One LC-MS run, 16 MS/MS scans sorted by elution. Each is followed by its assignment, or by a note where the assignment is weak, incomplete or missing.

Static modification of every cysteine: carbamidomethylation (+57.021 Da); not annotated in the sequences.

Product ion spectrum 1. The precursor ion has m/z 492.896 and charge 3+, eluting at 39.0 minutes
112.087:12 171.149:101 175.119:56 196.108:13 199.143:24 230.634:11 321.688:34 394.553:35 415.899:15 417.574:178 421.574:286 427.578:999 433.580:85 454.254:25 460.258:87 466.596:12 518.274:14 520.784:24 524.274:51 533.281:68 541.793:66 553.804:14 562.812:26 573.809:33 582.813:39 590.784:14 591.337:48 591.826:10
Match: VVQRSS[+79.9663]LS[+79.9663]RER
Probability: 0.40
Close rivals: VVQRS[+79.9663]SLS[+79.9663]RER (0.40); VVQRS[+79.9663]S[+79.9663]LSRER (0.05)
Positional isomers that this scan does not fully resolve.
Protein: Eukaryotic translation initiation factor 4 gamma 1 (EIF4G1, Q04637)
Fragment assignments for the first candidate: y1 = 175.119 | y3 = 460.258 | y3²⁺ = 230.634 | b2 = 199.143 | y5-H3PO4²⁺ = 321.688 | y9-H3PO4²⁺ = 590.784 | a2 = 171.149 | immonium R-NH3 = 112.087

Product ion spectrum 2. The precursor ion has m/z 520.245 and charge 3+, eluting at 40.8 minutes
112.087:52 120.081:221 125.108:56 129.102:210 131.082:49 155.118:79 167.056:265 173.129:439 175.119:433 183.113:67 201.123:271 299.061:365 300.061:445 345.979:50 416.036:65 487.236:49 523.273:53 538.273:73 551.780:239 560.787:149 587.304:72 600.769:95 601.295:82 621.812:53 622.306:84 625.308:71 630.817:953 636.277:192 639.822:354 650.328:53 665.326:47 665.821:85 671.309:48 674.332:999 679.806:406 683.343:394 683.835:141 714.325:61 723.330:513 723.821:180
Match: LSSAGPRS[+79.9663]PYCKR
Probability: 0.99
Mods: phosphorylation on S8 | Monoisotopic mass: 1557.7123 Da | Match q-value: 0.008 | Protein: ATPase family AAA domain-containing protein 2 (ATAD2, Q6PL18)
Fragment assignments: y1 = 175.119 | y9²⁺ = 600.769 | y11²⁺ = 679.806 | y12²⁺ = 723.330 | b2 = 201.123 | y8-H3PO4²⁺ = 523.273 | y9-H3PO4²⁺ = 551.780 | y10-H3PO4²⁺ = 587.304 | y11-H3PO4²⁺ = 630.817 | y12-H3PO4²⁺ = 674.332 | y12-H2O²⁺ = 714.325 | b2-H2O = 183.113 | a2 = 173.129 | immonium R-NH3 = 112.087

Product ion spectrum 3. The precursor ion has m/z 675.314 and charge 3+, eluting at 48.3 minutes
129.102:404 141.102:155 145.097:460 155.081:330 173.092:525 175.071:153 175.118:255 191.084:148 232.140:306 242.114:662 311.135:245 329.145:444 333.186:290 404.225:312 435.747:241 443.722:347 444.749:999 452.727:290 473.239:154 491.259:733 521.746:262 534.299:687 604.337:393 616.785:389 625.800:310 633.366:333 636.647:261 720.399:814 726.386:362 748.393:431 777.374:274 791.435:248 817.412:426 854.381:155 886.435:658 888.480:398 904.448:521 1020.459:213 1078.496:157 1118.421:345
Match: GGSDGTPRGS[+79.9663]PSPASVSSGRK
Probability: 0.70
Close rivals: GGSDGTPRGSPS[+79.9663]PASVSSGRK (0.15)
Positional isomers that this scan does not fully resolve.
Protein: Serine/threonine-protein kinase A-Raf (ARAF, P10398)
Fragment assignments for the first candidate: y5 = 534.299 | y6 = 633.366 | y7 = 720.399 | y8 = 791.435 | y9 = 888.480 | y9²⁺ = 444.749 | y1-H2O = 129.102 | y9-H2O²⁺ = 435.747 | y15-H3PO4²⁺ = 726.386 | b10-H3PO4 = 854.381 | b12-H2O = 1118.421

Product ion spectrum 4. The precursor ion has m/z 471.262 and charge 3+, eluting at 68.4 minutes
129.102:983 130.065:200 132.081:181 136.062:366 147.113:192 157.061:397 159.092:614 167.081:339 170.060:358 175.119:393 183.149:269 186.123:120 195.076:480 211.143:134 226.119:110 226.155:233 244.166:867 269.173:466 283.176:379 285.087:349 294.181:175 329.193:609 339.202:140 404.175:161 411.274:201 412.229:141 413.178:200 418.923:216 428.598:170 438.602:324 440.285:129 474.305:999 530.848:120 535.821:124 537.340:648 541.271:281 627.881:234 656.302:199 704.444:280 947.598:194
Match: SS[+79.9663]PLPGKKPPVPK
Probability: 0.70
Close rivals: S[+79.9663]SPLPGKKPPVPK (0.30)
Positional isomers that this scan does not fully resolve.
Protein: Lymphocyte cytosolic protein 2 (LCP2, Q13094)
Fragment assignments for the first candidate: y1 = 147.113 | y2 = 244.166 | y4 = 440.285 | y5 = 537.340 | y5²⁺ = 269.173 | y9 = 947.598 | y9²⁺ = 474.305 | y10²⁺ = 530.848 | y1-H2O = 129.102 | y2-H2O = 226.155 | b2-H3PO4 = 157.061 | b11-H3PO4²⁺ = 535.821 | parent-H3PO4³⁺ = 438.602 | internal PGK = 283.176 | internal PPV = 294.181 | internal PGKK = 411.274

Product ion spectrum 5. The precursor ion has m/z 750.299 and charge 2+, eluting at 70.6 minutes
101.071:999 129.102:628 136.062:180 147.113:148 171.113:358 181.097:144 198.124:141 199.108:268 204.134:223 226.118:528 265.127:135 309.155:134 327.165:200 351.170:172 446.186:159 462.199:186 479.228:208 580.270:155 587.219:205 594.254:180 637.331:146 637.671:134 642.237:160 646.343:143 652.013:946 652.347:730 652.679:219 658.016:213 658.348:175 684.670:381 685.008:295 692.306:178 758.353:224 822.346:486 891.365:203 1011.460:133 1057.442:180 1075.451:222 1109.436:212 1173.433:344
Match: TPQPSS[+79.9663]PMDQM[+15.9949]GK
Probability: 0.98
Mods: phosphorylation on S6 and oxidation on M11 | Monoisotopic mass: 1498.5833 Da | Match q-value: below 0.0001 | Protein: AT-rich interactive domain-containing protein 1A (ARID1A, O14497)
Fragment assignments: y1 = 147.113 | y2 = 204.134 | y3 = 351.170 | y4 = 479.228 | y5 = 594.254 | y7 = 822.346 | y10 = 1173.433 | y10²⁺ = 587.219 | b2 = 199.108 | b3 = 327.165 | y1-H2O = 129.102 | y4-NH3 = 462.199 | y7-CH4SO = 758.353 | y8-H3PO4 = 891.365 | y8-H3PO4²⁺ = 446.186 | y10-H3PO4 = 1075.451 | y10-CH4SO = 1109.436 | y11-H2O²⁺ = 642.237 | b2-H2O = 181.097 | b3-H2O = 309.155 | b6-H3PO4 = 580.270 | a2 = 171.113 | immonium Q = 101.071

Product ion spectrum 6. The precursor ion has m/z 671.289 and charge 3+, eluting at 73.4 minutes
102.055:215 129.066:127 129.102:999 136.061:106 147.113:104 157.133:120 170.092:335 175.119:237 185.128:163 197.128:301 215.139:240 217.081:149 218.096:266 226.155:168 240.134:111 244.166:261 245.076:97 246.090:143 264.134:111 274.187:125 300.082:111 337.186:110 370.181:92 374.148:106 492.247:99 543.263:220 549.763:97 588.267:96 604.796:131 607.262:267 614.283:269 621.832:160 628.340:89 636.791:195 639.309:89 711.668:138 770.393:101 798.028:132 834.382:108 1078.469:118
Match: NMQAKS[+79.9663]PPPM[+15.9949]NLGM[+15.9949]NNR
Probability: 0.99
Mods: phosphorylation on S6, oxidation on M10 and oxidation on M14 | Monoisotopic mass: 2010.8475 Da | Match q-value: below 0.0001 | Protein: Myocyte-specific enhancer factor 2C (MEF2C, Q06413)
Fragment assignments: y1 = 175.119 | y5 = 607.262 | y7 = 834.382 | y9 = 1078.469 | y10²⁺ = 588.267 | y11²⁺ = 636.791 | b2 = 246.090 | b3 = 374.148 | y5-CH4SO = 543.263 | y7-CH4SO = 770.393 | y11-CH4SO²⁺ = 604.796 | b7-H3PO4²⁺ = 370.181 | a2 = 218.096

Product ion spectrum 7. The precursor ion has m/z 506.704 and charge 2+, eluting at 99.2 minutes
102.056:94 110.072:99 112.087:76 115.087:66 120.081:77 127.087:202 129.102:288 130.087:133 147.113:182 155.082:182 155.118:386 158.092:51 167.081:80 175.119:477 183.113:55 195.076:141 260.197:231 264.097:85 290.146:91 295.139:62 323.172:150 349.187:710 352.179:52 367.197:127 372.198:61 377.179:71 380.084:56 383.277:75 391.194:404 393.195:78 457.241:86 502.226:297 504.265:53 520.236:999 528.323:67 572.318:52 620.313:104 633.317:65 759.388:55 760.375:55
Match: [-17.0265]-QT[+79.9663]SIETDR
Probability: 0.65
Close rivals: [-17.0265]-QTS[+79.9663]IETDR (0.35)
Positional isomers that this scan does not fully resolve.
Protein: Rab5 GDP/GTP exchange factor (RABGEF1, Q9UJ41)
Fragment assignments for the first candidate: y1 = 175.119 | y2 = 290.146 | y3 = 391.194 | y4 = 520.236 | y5 = 633.317 | b3 = 380.084 | y1-NH3 = 158.092 | y4-H2O = 502.226 | b2-H3PO4 = 195.076 | immonium E = 102.056 | immonium R-NH3 = 112.087

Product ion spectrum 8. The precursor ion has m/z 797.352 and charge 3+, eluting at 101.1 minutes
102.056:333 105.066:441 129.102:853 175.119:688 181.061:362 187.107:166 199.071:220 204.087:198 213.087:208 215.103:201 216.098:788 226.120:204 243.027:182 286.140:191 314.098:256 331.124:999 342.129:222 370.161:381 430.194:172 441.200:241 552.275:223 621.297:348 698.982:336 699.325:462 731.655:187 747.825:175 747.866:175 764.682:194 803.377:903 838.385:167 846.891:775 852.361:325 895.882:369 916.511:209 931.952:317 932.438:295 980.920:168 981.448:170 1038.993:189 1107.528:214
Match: SQDVAVSPQQQQCSKS[+79.9663]YVDR
Probability: 0.80
Close rivals: SQDVAVSPQQQQCS[+79.9663]KSYVDR (0.10)
Positional isomers that this scan does not fully resolve.
Protein: Enhancer of mRNA-decapping protein 3 (EDC3, Q96F86)
Fragment assignments for the first candidate: y1 = 175.119 | y4 = 552.275 | y13²⁺ = 852.361 | y14²⁺ = 895.882 | y16²⁺ = 980.920 | b2 = 216.098 | b3 = 331.124 | b4 = 430.194 | y5-H3PO4 = 621.297 | y13-H3PO4²⁺ = 803.377 | y14-H3PO4²⁺ = 846.891 | y16-H3PO4²⁺ = 931.952 | y18-H3PO4²⁺ = 1038.993 | b2-NH3 = 199.071 | b3-NH3 = 314.098 | parent-H3PO4³⁺ = 764.682 | internal VS = 187.107 | internal DV = 215.103 | internal PQ = 226.120 | internal DVA = 286.140

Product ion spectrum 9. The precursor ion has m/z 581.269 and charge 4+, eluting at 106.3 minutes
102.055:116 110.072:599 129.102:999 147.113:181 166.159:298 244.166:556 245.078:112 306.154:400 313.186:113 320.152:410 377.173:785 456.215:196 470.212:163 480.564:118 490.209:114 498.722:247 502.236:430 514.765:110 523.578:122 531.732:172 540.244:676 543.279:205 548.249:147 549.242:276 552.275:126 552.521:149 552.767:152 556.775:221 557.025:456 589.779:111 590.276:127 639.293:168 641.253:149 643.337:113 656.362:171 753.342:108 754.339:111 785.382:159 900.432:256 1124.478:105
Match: RGGSGSHNWGTVKDELTES[+79.9663]PK
Probability: 0.98
Mods: phosphorylation on S19 | Monoisotopic mass: 2321.0438 Da | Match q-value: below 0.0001 | Protein: SERPINE1 mRNA-binding protein 1 (SERBP1, Q8NC51)
Fragment assignments: y1 = 147.113 | y2 = 244.166 | y5 = 641.253 | y6 = 754.339 | b6 = 502.236 | b7 = 639.293 | b7²⁺ = 320.152 | b8 = 753.342 | b8²⁺ = 377.173 | b9²⁺ = 470.212 | b10²⁺ = 498.722 | b11²⁺ = 549.242 | b14³⁺ = 480.564 | b15³⁺ = 523.578 | y1-H2O = 129.102 | y3-H3PO4 = 313.186 | y5-H3PO4 = 543.279 | y6-H3PO4 = 656.362 | y8-H3PO4 = 900.432 | y9-H3PO4²⁺ = 514.765 | y12-H3PO4²⁺ = 643.337 | b10-NH3²⁺ = 490.209 | b11-H2O²⁺ = 540.244 | b12-H2O²⁺ = 589.779 | parent-H3PO4⁴⁺ = 556.775 | internal DE = 245.078 | immonium E = 102.055 | immonium H = 110.072 | parent-H3PO4⁴⁺ isotope = 557.025 | b12-H2O²⁺ isotope = 590.276

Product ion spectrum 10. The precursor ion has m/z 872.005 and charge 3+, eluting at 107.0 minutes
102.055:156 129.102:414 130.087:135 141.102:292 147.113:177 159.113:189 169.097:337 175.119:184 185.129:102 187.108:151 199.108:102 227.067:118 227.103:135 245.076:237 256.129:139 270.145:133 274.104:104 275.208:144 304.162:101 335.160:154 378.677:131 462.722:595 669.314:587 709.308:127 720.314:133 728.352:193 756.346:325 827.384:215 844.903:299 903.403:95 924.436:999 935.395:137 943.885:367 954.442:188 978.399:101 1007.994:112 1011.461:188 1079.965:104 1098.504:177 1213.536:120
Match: VSTGDTS[+79.9663]PCGTEEDSSPASPMHER
Probability: 0.98
Mods: phosphorylation on S7 | Monoisotopic mass: 2612.9996 Da | Protein: Uncharacterized protein KIAA0930 (KIAA0930, Q6ICG6)
Fragment assignments: y1 = 175.119 | y2 = 304.162 | y5 = 669.314 | y5²⁺ = 335.160 | y6 = 756.346 | y6²⁺ = 378.677 | y7 = 827.384 | y8 = 924.436 | y8²⁺ = 462.722 | y9 = 1011.461 | y10 = 1098.504 | y11 = 1213.536 | y17²⁺ = 943.885 | b2 = 187.108 | y18-H3PO4²⁺ = 978.399 | b2-H2O = 169.097 | b3-H2O = 270.145 | a2 = 159.113 | internal ED-H2O = 227.067 | internal ED = 245.076 | internal SPA = 256.129 | internal TGD = 274.104 | immonium E = 102.055

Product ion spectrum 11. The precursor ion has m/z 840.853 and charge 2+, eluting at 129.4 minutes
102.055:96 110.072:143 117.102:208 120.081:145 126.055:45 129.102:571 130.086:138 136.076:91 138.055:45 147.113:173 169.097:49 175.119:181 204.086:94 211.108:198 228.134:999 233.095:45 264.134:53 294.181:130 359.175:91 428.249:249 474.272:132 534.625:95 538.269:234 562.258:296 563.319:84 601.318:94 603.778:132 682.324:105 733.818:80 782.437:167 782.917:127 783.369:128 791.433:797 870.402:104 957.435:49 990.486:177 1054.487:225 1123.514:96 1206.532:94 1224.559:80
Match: VQMTS[+79.9663]PSSTGSPM[+15.9949]FK
Probability: 0.98
Mods: phosphorylation on S5 and oxidation on M13 | Monoisotopic mass: 1679.6936 Da | Protein: Nuclear pore complex protein Nup153 (NUP153, P49790)
Fragment assignments: y1 = 147.113 | y2 = 294.181 | y4 = 538.269 | y6 = 682.324 | y7 = 783.369 | y8 = 870.402 | y9 = 957.435 | y10 = 1054.487 | b2 = 228.134 | b3 = 359.175 | y1-H2O = 129.102 | y1-NH3 = 130.086 | y4-CH4SO = 474.272 | y10-CH4SO = 990.486 | y11-H3PO4 = 1123.514 | y11-H3PO4²⁺ = 562.258 | y12-H3PO4 = 1224.559 | b2-NH3 = 211.108 | internal MT = 233.095 | immonium F = 120.081

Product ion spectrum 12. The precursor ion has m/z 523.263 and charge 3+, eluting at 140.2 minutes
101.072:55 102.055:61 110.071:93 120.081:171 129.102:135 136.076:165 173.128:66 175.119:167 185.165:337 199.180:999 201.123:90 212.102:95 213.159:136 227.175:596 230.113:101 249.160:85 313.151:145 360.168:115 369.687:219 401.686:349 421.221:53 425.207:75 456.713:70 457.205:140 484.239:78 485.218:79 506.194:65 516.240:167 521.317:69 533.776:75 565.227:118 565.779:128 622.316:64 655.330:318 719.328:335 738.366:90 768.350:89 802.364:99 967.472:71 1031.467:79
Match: ILIVTQT[+79.9663]PHYM[+15.9949]R
Probability: 0.99
Mods: phosphorylation on T7 and oxidation on M11 | Monoisotopic mass: 1566.7630 Da | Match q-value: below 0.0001 | Protein: La-related protein 1 (LARP1, Q6PKG0)
Fragment assignments: y1 = 175.119 | y3 = 485.218 | y5 = 719.328 | y5²⁺ = 360.168 | y8²⁺ = 565.227 | b2 = 227.175 | y3-CH4SO = 421.221 | y5-CH4SO = 655.330 | y6-H3PO4 = 802.364 | y6-H3PO4²⁺ = 401.686 | y7-NH3²⁺ = 506.194 | y8-H3PO4 = 1031.467 | y8-H3PO4²⁺ = 516.240 | y9-H3PO4²⁺ = 565.779 | y10-H3PO4²⁺ = 622.316 | a2 = 199.180 | internal VT-CO = 173.128 | internal IV-CO = 185.165 | internal VT = 201.123 | internal TQ-H2O = 212.102 | internal IV = 213.159 | internal TQ = 230.113 | immonium Q = 101.072 | immonium H = 110.071 | immonium Y = 136.076

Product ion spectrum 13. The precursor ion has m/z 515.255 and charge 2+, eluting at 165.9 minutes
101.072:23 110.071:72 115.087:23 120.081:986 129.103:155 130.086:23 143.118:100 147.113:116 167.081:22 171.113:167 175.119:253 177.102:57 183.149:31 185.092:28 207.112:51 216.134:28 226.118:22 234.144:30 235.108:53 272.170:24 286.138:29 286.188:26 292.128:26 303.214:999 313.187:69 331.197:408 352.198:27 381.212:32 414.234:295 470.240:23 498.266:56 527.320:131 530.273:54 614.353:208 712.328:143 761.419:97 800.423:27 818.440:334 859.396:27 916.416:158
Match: LGFSLT[+79.9663]PSK
Probability: 0.98
Mods: phosphorylation on T6 | Monoisotopic mass: 1028.4944 Da | Protein: Coilin (COIL, P38432)
Fragment assignments: y1 = 147.113 | y2 = 234.144 | y3 = 331.197 | y6 = 712.328 | y7 = 859.396 | y8 = 916.416 | b2 = 171.113 | y1-H2O = 129.103 | y1-NH3 = 130.086 | y2-H2O = 216.134 | y3-H2O = 313.187 | y4-H3PO4 = 414.234 | y5-H3PO4 = 527.320 | y6-H3PO4 = 614.353 | y7-H3PO4 = 761.419 | y7-H3PO4²⁺ = 381.212 | y8-H3PO4 = 818.440 | a2 = 143.118 | internal PS-H2O = 167.081 | internal PS = 185.092 | internal FS-CO = 207.112 | internal FS = 235.108 | internal GFS = 292.128 | immonium F = 120.081

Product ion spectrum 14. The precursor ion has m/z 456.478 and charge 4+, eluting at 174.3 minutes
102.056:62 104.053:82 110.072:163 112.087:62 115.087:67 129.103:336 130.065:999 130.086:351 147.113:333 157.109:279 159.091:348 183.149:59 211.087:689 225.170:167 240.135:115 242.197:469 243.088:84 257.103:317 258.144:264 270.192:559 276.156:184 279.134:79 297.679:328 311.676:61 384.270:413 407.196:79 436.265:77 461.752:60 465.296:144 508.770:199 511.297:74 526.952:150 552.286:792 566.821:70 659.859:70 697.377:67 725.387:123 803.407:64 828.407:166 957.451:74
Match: RIPS[+79.9663]WSGRPIWMEK
Probability: 0.98
Mods: phosphorylation on S4 | Monoisotopic mass: 1821.8750 Da | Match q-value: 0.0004 | Protein: Serine/threonine-protein kinase D3 (PRKD3, O94806)
Fragment assignments: y1 = 147.113 | y2 = 276.156 | y3 = 407.196 | y6 = 803.407 | y8²⁺ = 508.770 | y9²⁺ = 552.286 | b2 = 270.192 | y1-H2O = 129.103 | y1-NH3 = 130.086 | y2-H2O = 258.144 | b4-H3PO4 = 436.265 | b5-H3PO4²⁺ = 311.676 | b8-H3PO4²⁺ = 461.752 | b10-H3PO4²⁺ = 566.821 | b11-H3PO4²⁺ = 659.859 | b12-H3PO4²⁺ = 725.387 | a2 = 242.197 | immonium E = 102.056 | immonium M = 104.053 | immonium R-NH3 = 112.087 | immonium W = 159.091

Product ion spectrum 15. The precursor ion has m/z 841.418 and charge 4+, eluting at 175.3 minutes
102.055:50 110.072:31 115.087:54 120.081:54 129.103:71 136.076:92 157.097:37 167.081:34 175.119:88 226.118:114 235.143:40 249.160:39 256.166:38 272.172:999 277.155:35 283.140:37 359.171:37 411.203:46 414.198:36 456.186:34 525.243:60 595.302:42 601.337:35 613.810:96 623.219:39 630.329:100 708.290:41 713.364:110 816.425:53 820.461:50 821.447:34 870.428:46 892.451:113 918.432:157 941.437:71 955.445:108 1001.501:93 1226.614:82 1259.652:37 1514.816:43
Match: VGVPPQNPRPSLNSAPS[+79.9663]PFNPQGQSQITDPR
Probability: 0.85
Mods: phosphorylation on S17 | Monoisotopic mass: 3361.6205 Da | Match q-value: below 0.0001 | Protein: Runt-related transcription factor 2 (RUNX2, Q13950)
Fragment assignments: y1 = 175.119 | y2 = 272.172 | y5 = 601.337 | y7 = 816.425 | y9 = 1001.501 | y11 = 1226.614 | y11²⁺ = 613.810 | b2 = 157.097 | b3 = 256.166 | b15 = 1514.816 | a2 = 129.103 | internal PQ = 226.118 | internal PQG = 283.140 | internal PFN = 359.171 | internal PS[+79.9663]PFN = 623.219 | immonium F = 120.081

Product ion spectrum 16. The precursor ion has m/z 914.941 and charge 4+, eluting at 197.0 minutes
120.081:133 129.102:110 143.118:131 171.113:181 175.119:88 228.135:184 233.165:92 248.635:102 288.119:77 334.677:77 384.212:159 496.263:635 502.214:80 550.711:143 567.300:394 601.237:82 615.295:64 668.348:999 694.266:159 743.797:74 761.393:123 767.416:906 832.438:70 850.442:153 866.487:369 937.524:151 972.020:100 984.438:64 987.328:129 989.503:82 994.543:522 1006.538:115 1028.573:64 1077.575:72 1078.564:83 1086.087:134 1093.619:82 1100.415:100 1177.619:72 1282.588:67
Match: VASCS[+79.9663]CELLTDAVDLPRPPETTAVGAVVTAPHSR
Probability: 0.50
Close rivals: VAS[+79.9663]CSCELLTDAVDLPRPPETTAVGAVVTAPHSR (0.40)
Positional isomers that this scan does not fully resolve.
Protein: SH2B adapter protein 2 (SH2B2, O14492)
Fragment assignments for the first candidate: y1 = 175.119 | y4 = 496.263 | y4²⁺ = 248.635 | y5 = 567.300 | y6 = 668.348 | y6²⁺ = 334.677 | y7 = 767.416 | y7²⁺ = 384.212 | y8 = 866.487 | y9 = 937.524 | y10 = 994.543 | y11 = 1093.619 | y19²⁺ = 972.020 | y20²⁺ = 1028.573 | y21²⁺ = 1086.087 | b2 = 171.113 | b8 = 987.328 | b9 = 1100.415 | b17²⁺ = 984.438 | y21-NH3²⁺ = 1077.575 | a2 = 143.118 | internal AVG = 228.135 | internal TDA = 288.119

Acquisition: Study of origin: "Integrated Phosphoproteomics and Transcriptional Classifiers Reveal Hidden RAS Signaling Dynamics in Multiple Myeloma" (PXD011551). The sample was prepared from Homo sapiens. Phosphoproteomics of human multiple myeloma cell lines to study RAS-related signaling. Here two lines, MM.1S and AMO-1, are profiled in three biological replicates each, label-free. Experimental condition: health: multiple myeloma; strain: MM.1S; extract: phosphopeptide enrichment (Fe3+-IMAC). Cleavage enzyme: trypsin. MS2 spectra: HCD, acquired on Q Exactive Plus.